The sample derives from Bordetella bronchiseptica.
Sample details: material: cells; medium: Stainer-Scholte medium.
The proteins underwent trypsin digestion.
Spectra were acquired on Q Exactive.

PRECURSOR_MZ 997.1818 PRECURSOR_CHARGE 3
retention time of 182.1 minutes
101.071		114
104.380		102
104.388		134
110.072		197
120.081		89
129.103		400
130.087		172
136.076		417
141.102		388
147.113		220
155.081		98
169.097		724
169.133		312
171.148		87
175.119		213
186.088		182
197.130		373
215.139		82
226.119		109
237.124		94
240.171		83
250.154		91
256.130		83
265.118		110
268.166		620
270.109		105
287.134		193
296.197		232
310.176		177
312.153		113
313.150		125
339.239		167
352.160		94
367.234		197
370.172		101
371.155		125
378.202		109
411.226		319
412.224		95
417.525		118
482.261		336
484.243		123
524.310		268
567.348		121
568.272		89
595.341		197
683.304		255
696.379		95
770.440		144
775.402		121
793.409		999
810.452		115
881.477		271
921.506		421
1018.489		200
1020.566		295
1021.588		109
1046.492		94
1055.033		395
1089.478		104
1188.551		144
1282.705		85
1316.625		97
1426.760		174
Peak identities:
imm(Q): 101.07
y1-H2O+: 129.10
y1-NH3+: 130.09
imm(Y): 136.08
a2+: 141.10
y1+: 147.11
int PG: 155.08
b2+: 169.10
int PV-CO: 169.13
int GQ: 186.09
int PV: 197.13
int LT: 215.14
int QP: 226.12
a3+: 240.17
b3-H2O+: 250.15
int GPT: 256.13
b3+: 268.17
int PGD: 270.11
int TGQ: 287.13
int PVV: 296.20
y2+: 310.18
int PGAS: 313.15
a4+: 339.24
b4+: 367.23
int PGASG: 370.17
int GPTD: 371.16
int TLY: 378.20
int PVVD: 411.23
b5+: 482.26
int PGDTL: 484.24
y4+: 524.31
a6+: 567.35
b6+: 595.34
y7-H2O+: 775.40
y7+: 793.41
b9+: 881.48
y8+: 921.51
y9+: 1020.57
y21++: 1055.03
y11+: 1282.71
y13+: 1426.76
Candidate: APVVDLTGQPGASGPTDGSYVVKPGDTLYK (99%)
Precursor error: +5.2 ppm | Share of listed intensity explained: 78% | Bonds covered: 14 of 29 | Protein's organism: Bordetella bronchiseptica | Neutral mass: 2988.524 Da